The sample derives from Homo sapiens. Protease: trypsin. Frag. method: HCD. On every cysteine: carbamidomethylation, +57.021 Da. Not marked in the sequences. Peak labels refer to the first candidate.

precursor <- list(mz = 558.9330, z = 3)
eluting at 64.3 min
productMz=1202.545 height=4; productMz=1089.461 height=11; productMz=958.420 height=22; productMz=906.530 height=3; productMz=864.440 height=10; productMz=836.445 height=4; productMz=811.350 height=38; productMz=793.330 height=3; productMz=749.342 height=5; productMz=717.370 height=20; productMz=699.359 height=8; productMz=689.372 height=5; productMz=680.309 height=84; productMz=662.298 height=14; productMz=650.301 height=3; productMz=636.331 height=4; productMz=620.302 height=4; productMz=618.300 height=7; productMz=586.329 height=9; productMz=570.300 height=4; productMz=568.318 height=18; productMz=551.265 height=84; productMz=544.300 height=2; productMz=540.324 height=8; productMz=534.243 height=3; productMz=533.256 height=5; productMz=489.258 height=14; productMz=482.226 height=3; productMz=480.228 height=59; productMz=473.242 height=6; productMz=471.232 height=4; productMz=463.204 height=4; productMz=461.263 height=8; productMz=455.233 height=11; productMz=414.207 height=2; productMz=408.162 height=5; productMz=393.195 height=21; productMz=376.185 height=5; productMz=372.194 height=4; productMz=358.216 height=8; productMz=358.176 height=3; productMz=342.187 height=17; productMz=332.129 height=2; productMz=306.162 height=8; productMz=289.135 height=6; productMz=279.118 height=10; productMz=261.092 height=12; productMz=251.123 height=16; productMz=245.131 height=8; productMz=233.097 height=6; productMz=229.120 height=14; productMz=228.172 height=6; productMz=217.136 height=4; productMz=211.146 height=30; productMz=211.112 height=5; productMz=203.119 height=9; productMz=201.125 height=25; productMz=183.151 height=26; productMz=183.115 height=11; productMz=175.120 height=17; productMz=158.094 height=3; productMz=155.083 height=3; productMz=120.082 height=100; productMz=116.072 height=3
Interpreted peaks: 175.120 -> y1 +R; 306.162 -> y2 +M; 393.195 -> y3 +S; 480.228 -> y4 +S; 551.265 -> y5 +A; 680.309 -> y6 +E; 811.350 -> y7 +M; 958.420 -> y8 +F; 1089.461 -> y9 +M; 1202.545 -> y10 +L; 650.301 -> y11 2+ +P; 229.120 -> b2 +EV; 473.242 -> b4 +FP; 586.329 -> b5 +L; 717.370 -> b6 +M; 864.440 -> b7 +F; 158.094 -> y1-NH3; 289.135 -> y2-NH3; 463.204 -> y4-NH3; 533.256 -> y5-H2O; 534.243 -> y5-NH3; 662.298 -> y6-H2O; 211.112 -> b2-H2O; 358.176 -> b3-H2O; 455.233 -> b4-H2O; 568.318 -> b5-H2O; 699.359 -> b6-H2O; 201.125 -> a2; 689.372 -> a6; 836.445 -> a7; 183.151 -> int(PL-CO); 211.146 -> int(PL); 217.136 -> int(FP-CO); 233.097 -> int(ME-CO); 245.131 -> int(FP); 251.123 -> int(MF-CO); 261.092 -> int(ME); 279.118 -> int(MF); 332.129 -> int(MEA); 342.187 -> int(PLM); 358.216 -> int(FPL); 408.162 -> int(FME); 489.258 -> int(FPLM); 620.302 -> int(PLMFM); 749.342 -> int(PLMFME); 120.082 -> immonium F
Peptide: EVFPLMFMEASSMR
Confidence: 0.99
Close rivals: none found
Formula: C74H115N17O21S3
Precursor mass error: +9.3 ppm
Matched intensity: 90%
Bond coverage: 12 of 13
Source protein: PRAME family member 17 (PRAMEF17, Q5VTA0)
Observed mass: 1673.777 Da